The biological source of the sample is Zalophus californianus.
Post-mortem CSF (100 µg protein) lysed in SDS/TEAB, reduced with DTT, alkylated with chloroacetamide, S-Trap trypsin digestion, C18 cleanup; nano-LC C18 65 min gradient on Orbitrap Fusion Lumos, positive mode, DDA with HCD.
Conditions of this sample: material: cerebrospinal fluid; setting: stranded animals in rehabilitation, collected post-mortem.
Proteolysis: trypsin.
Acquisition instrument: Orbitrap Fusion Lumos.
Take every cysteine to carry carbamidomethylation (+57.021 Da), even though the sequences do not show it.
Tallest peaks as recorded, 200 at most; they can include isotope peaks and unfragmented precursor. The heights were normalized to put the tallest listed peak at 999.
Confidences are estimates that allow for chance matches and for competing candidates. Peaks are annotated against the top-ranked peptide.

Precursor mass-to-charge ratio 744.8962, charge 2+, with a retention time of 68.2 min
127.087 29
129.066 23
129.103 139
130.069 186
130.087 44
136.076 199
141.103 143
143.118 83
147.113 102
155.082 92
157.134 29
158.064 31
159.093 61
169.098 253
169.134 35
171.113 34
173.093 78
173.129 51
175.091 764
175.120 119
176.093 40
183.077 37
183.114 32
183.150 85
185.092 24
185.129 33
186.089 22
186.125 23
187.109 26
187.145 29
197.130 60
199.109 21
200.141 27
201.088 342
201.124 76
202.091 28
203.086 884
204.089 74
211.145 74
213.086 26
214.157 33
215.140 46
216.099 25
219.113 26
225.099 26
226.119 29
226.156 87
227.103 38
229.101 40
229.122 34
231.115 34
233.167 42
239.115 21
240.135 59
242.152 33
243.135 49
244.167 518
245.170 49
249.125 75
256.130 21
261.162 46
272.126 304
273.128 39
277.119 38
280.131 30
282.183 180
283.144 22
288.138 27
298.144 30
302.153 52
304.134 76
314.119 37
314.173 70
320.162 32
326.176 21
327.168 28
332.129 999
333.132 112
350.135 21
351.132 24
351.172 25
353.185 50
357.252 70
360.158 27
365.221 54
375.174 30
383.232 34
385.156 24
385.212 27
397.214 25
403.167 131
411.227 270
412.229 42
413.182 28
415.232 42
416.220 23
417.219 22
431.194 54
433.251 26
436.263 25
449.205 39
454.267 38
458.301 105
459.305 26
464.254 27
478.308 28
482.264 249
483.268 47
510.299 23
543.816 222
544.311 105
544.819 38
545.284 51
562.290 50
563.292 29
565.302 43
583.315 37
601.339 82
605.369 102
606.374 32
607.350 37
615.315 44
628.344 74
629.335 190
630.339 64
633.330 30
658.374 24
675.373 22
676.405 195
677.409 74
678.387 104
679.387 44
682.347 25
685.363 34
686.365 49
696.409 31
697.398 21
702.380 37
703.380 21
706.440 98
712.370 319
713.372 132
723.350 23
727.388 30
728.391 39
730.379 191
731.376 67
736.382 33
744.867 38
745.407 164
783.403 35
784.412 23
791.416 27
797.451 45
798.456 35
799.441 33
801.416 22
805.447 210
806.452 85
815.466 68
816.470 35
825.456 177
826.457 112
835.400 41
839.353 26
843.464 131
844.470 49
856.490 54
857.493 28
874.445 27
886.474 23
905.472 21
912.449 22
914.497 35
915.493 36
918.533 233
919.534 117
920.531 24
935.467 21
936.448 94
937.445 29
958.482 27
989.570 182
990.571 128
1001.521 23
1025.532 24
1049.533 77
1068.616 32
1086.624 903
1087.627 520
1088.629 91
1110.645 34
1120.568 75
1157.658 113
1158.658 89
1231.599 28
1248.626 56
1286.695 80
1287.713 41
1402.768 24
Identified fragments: {"129.103": "y1-H2O", "130.087": "y1-NH3", "141.103": "int(AP-CO)", "147.113": "y1", "157.134": "int(AL-CO)", "169.098": "int(AP)", "173.093": "int(AE-CO)", "175.091": "a2", "176.093": "a2 isotope", "183.077": "int(AE-H2O)", "183.150": "int(LP-CO)", "185.129": "int(AL)", "187.145": "int(TL-CO)", "197.130": "int(TL-H2O)", "201.088": "int(AE)", "202.091": "int(AE) isotope", "203.086": "b2", "204.089": "b2 isotope", "211.145": "int(LP)", "215.140": "int(TL)", "219.113": "int(AF)", "226.156": "y2-H2O", "231.115": "int(FT-H2O)", "240.135": "int(APA)", "243.135": "int(LE)", "244.167": "y2", "245.170": "y2 isotope", "249.125": "int(FT)", "272.126": "int(AEA)", "273.128": "int(AEA) isotope", "280.131": "int(EAP-H2O)", "282.183": "int(PAL)", "298.144": "int(EAP)", "302.153": "int(AFT-H2O)", "304.134": "a3", "314.119": "b3-H2O", "314.173": "int(ALE)", "320.162": "int(AFT)", "332.129": "b3", "333.132": "b3 isotope", "357.252": "y3", "375.174": "a4", "385.156": "b4-H2O", "385.212": "int(ALEA)", "403.167": "b4", "411.227": "int(PALE)", "412.229": "int(PALE) isotope", "449.205": "int(EAFT)", "458.301": "y4", "459.305": "y4 isotope", "482.264": "int(PALEA)", "483.268": "int(PALEA) isotope", "543.816": "y10++", "605.369": "y5", "606.374": "y5 isotope", "629.335": "int(PALEAF)", "630.339": "int(PALEAF) isotope", "676.405": "y6", "677.409": "y6 isotope", "736.382": "precursor-NH3++", "805.447": "y7", "806.452": "y7 isotope", "918.533": "y8", "919.534": "y8 isotope", "920.531": "y8 2nd isotope", "989.570": "y9", "990.571": "y9 isotope", "1068.616": "y10-H2O", "1086.624": "y10", "1087.627": "y10 isotope", "1088.629": "y10 2nd isotope", "1157.658": "y11", "1158.658": "y11 isotope", "1286.695": "y12"}
Proposed peptide: MAEAPALEAFTLPK
Assignment confidence: secure
Chemical formula: C68H109N15O20S; Calculated mass: 1487.7694 Da; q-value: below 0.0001; From protein: Microtubule-associated protein (MAP2, A0A6J2CJF9); Location: 461-474; Species: Zalophus californianus; Order not fixed by the main ion series: M1-A2